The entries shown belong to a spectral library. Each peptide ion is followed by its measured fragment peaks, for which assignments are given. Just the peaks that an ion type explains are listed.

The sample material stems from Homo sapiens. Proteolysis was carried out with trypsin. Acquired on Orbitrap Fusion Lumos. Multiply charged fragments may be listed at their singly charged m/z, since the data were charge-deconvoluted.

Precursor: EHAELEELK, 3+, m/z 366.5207
110.071	173	imm. H
129.102	563	y1-H2O
130.086	383	y1-NH3
147.113	851	y1
173.092	66	internal AE-CO
186.117	23	y3-H2O²⁺
201.088	22	internal AE
209.103	37	internal HA
215.138	112	internal EL-CO
225.123	49	internal EL-H2O
231.098	28	internal EE-CO
234.097	21	b4²⁺
239.113	16	a2
241.081	59	internal EE-H2O
242.186	55	y2-H2O
243.134	56	internal EL
249.098	602	b2-H2O
259.092	160	internal EE
260.196	614	y2
267.109	697	b2
320.135	576	b3-H2O
338.146	743	b3
371.228	682	y3-H2O
389.239	226	y3
439.193	134	a4
449.177	602	b4-H2O
467.188	953	b4
500.271	999	y4-H2O
518.282	487	y4
552.277	61	a5
562.263	140	b5-H2O
580.272	238	b5
631.367	34	y5
709.310	24	b6
Conf.: 0.99

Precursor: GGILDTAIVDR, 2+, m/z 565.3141
175.119	138	y1
200.139	18	a3
228.134	357	b3
284.197	56	internal GIL
290.146	41	y2
313.223	32	a4
341.218	50	b4
389.214	68	y3
502.299	120	y4
557.296	20	b6
573.335	180	y5
674.383	412	y6
771.398	98	y7-H2O
789.409	999	y7
884.482	105	y8-H2O
902.494	601	y8
Conf.: 0.99